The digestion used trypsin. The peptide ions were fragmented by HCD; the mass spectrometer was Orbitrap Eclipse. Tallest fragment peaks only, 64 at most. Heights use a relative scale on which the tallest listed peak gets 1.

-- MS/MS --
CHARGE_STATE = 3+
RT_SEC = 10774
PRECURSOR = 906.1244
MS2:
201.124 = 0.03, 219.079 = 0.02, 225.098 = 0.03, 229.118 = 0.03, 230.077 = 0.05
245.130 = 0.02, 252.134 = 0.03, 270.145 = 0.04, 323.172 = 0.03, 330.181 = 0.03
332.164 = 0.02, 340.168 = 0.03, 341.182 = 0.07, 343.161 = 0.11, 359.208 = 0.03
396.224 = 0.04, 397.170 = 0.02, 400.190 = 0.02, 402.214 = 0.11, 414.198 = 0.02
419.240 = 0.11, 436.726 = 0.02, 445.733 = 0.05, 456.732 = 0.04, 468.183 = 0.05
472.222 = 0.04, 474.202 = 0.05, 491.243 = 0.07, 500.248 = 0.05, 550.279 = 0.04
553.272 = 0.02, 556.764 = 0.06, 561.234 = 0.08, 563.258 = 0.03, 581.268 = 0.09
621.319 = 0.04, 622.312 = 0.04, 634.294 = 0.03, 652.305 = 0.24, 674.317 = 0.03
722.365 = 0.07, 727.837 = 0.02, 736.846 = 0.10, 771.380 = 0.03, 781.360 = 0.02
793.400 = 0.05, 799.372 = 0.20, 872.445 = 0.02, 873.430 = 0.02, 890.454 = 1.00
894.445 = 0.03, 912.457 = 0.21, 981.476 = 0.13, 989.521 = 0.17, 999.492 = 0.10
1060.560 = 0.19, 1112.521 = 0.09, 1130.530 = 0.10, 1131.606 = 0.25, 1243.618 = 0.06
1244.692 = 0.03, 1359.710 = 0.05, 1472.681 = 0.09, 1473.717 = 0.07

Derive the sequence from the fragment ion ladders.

The 3+ precursor ion, m/z 906.1244, has neutral mass 2715.351 Da.

From a start of water plus a proton (19.018), the y ions read from the C-terminal end:
y 419.240: +400.222 = an unread stretch
y 550.279: +131.039 = M
y 621.319: +71.040 = A
y 722.365: +101.046 = T
y 793.400: +71.035 = A
y 890.454: +97.054 = P
y 989.521: +99.067 = V
y 1060.560: +71.039 = A
y 1131.606: +71.046 = A
y 1244.692: +113.086 = L/I
y 1359.710: +115.018 = D
From: last y ion; to: whole peptide (MH+); difference: 1356.65 = an unread stretch

The b-ion series, read from the N-terminus, with a start of 1.007 (one proton):
b2 225.098: +224.091 = tentatively H + S, order unknown
b4 468.183: +243.085 = tentatively D + Q, or E + N, or G + W, order unknown
b5 581.268: +113.085 = L/I
b6 652.305: +71.037 = A
b7 799.372: +147.067 = F
b8 912.457: +113.085 = L/I
b9 999.492: +87.035 = S
b10 1130.530: +131.038 = M
b11 1243.618: +113.088 = L/I
b13 1472.681: +229.063 = tentatively D + N, order unknown

The complement of y 1359.710 lies 114.04 from b 1243.618: N

The steps fix (224.091 Da)(243.085 Da)LAFLSMLNDLAAVPATAM(400.222 Da), where a mass stands for residues that they leave open. Each L may be isoleucine.

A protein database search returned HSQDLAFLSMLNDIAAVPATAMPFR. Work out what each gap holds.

HS accounts for the 224.091 gap (calc. 224.091).
QD accounts for the 243.085 gap (calc. 243.086).
PFR accounts for the 400.222 gap (calc. 400.222).
Whole peptide: calculated 2715.351 Da, measured 2715.351.

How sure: 0.99
Assignments: 201.124 (int. LS) | 219.079 (int. SM) | 225.098 (b2) | 229.118 (int. DL) | 230.077 (int. ND) | 245.130 (int. ML) | 252.134 (int. PAT-H2O) | 270.145 (int. PAT) | 332.164 (int. LSM) | 341.182 (int. PATA) | 343.161 (int. LND) | 400.190 (b7²⁺) | 402.214 (y3-NH3) | 414.198 (int. NDIA) | 419.240 (y3) | 436.726 (y8-H2O²⁺) | 445.733 (y8²⁺) | 456.732 (b8²⁺) | 468.183 (b4) | 472.222 (int. PATAM) | 474.202 (int. MLND) | 491.243 (b9-H2O²⁺) | 500.248 (b9²⁺) | 550.279 (y4) | 553.272 (a5) | 556.764 (b10-H2O²⁺) | 563.258 (b5-H2O) | 581.268 (b5) | 621.319 (y5) | 622.312 (b11²⁺) | 634.294 (b6-H2O) | 652.305 (b6) | 722.365 (y6) | 727.837 (b13-H2O²⁺) | 736.846 (b13²⁺) | 771.380 (a7) | 781.360 (b7-H2O) | 793.400 (y7) | 799.372 (b7) | 872.445 (y8-H2O) | 873.430 (y8-NH3) | 890.454 (y8) | 894.445 (b8-H2O) | 912.457 (b8) | 981.476 (b9-H2O) | 989.521 (y9) | 999.492 (b9) | 1060.560 (y10) | 1112.521 (b10-H2O) | 1130.530 (b10) | 1131.606 (y11) | 1243.618 (b11) | 1244.692 (y12) | 1359.710 (y13) | 1472.681 (b13)